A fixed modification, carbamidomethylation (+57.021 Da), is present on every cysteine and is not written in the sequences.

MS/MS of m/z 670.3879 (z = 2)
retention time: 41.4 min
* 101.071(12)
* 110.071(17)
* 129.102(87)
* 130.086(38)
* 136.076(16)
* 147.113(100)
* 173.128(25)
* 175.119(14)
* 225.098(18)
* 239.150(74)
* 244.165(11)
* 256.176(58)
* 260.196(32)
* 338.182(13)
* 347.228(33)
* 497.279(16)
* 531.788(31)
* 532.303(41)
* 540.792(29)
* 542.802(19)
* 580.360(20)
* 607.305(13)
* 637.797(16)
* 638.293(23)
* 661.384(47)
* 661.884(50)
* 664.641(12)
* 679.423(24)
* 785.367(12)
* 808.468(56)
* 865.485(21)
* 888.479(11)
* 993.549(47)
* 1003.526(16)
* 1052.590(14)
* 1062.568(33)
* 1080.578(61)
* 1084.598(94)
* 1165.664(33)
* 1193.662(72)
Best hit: VRPVQVEGQSLK
Est. probability: 99%
Molecular formula: C58H102N18O18
Matched intensity: 84%
Bonds covered: 9 of 11
Labelled peaks: 147.113 (y(1)), 1084.598 (y(10)), 129.102 (y(1)-H2O), 239.150 (b(2)-NH3), 1193.662 (b(11)), 1080.578 (b(10)), 256.176 (b(2)), 808.468 (b(7)), 661.884 (parent-H2O++ isotope), 661.384 (parent-H2O++), 993.549 (b(9)), 532.303 (y(5)), 130.086 (y(1)-NH3), 347.228 (y(3)), 1062.568 (b(10)-H2O), 1165.664 (a(11)), 260.196 (y(2)), 531.788 (b(10)-H2O++), 540.792 (b(10)++), 679.423 (b(6)), 865.485 (b(8)), 580.360 (b(5)), 542.802 (y(10)++), 497.279 (b(9)++), 101.071 (imm Q), 888.479 (y(8))

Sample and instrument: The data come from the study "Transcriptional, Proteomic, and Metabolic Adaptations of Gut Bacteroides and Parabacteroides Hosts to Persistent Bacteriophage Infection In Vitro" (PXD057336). Cleavage enzyme: trypsin. Spectra were acquired by HCD fragmentation; the instrument was Orbitrap Exploris 480.